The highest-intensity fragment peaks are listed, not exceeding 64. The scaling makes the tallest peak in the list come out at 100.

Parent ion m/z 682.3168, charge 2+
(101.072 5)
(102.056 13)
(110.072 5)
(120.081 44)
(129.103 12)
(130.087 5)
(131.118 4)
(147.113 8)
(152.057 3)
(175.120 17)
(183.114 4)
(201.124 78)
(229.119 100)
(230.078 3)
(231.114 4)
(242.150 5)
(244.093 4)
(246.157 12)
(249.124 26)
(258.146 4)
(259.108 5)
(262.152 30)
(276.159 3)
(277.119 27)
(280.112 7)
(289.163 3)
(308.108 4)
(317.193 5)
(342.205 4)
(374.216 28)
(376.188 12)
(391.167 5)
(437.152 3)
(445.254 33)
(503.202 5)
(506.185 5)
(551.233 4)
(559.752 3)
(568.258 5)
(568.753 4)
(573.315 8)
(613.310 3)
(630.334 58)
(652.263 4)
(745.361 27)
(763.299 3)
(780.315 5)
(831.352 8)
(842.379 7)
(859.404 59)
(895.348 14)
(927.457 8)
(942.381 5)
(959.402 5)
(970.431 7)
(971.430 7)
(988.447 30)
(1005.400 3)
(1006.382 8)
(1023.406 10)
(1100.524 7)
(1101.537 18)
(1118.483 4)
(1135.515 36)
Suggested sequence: VEFENDGQAGAAR - almost certain, 99%
PTMs: none
Elemental formula: C56H86N18O22
Calculated monoisotopic mass: 1362.6164 Da
Protein's organism: Homo sapiens
Observed mass: 1362.619 Da
Termini: one end was not made by the enzyme
Order taken from the database: V1-E2
Explained peaks: 101.072 (imm Q), 102.056 (imm E), 120.081 (imm F), 175.120 (y1), 201.124 (a2), 229.119 (b2), 230.078 (internal ND), 244.093 (internal EN), 246.157 (y2), 249.124 (internal EF-CO), 259.108 (internal EF-H2O), 277.119 (internal EF), 317.193 (y3), 374.216 (y4), 376.188 (b3), 445.254 (y5), 559.752 (y11-NH3++), 568.258 (y11++), 573.315 (y6), 613.310 (y7-NH3), 630.334 (y7), 745.361 (y8), 842.379 (y9-NH3), 859.404 (y9), 970.431 (y10-H2O), 971.430 (y10-H2O iso1), 988.447 (y10), 1118.483 (b11), 1135.515 (y11)

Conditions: The sample originates from Homo sapiens. Conditions of this sample: time: 1 h; method: label-free. The digestion used trypsin. Fragmented by HCD.